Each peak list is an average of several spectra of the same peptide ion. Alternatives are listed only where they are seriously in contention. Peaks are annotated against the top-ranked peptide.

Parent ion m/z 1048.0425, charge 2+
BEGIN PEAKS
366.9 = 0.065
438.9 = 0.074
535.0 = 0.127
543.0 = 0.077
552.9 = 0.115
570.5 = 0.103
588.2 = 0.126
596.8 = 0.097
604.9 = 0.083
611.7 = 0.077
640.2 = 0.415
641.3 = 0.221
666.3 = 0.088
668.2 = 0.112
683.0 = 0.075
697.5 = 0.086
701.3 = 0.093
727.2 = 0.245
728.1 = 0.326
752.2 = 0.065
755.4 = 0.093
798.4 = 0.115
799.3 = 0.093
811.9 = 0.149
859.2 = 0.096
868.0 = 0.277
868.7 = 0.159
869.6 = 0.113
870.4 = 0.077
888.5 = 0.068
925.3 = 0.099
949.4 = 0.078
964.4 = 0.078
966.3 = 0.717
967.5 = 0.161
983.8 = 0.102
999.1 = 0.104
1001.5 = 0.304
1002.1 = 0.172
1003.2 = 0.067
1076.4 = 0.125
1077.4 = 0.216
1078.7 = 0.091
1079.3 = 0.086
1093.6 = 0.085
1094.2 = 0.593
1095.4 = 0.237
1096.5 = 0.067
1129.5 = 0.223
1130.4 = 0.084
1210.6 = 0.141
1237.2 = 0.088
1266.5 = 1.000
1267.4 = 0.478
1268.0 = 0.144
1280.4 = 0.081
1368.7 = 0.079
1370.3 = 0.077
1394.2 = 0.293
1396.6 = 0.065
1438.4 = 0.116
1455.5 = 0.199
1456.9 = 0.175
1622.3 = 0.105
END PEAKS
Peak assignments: 543.0 is y5, 640.2 is y6 +P, 727.2 is y7 +S, 798.4 is y8 +A, 966.3 is y10 +PA, 1094.2 is y11 +Q, 1266.5 is y13 +GD, 868.0 is y17^2, 925.3 is y18^2 +D, 588.2 is b6, 701.3 is b7 +L, 1001.5 is b10 +KGD, 1129.5 is b11 +Q, 1368.7 is b14 +PAA, 1455.5 is b15 +S, 728.1 is b15^2, 949.4 is y10-17, 1076.4 is y11-18, 1077.4 is y11-17, 683.0 is b7-18, 1280.4 is b13-17, 1438.4 is b15-17, 641.3 is y6 M+1, 1130.4 is b11 M+1, 1267.4 is y13 M+1
Peptide matches:
1. SASDINLKGDQPAASPGPTLR [99%]
PTMs: none | Formula: C88H147N27O32 | Monoisotopic mass: 2094.0705 Da | Share of listed intensity explained: 60% | Cleavages seen: 11 of 20 | Protein match: SH3 and multiple ankyrin repeat domains protein 3 (Shank3, Q9JLU4) | Protein positions: 373-393

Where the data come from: Sample origin: Rattus norvegicus. Fragmentation type: CID. MS2 resolution: low (0.5 m/z tolerance).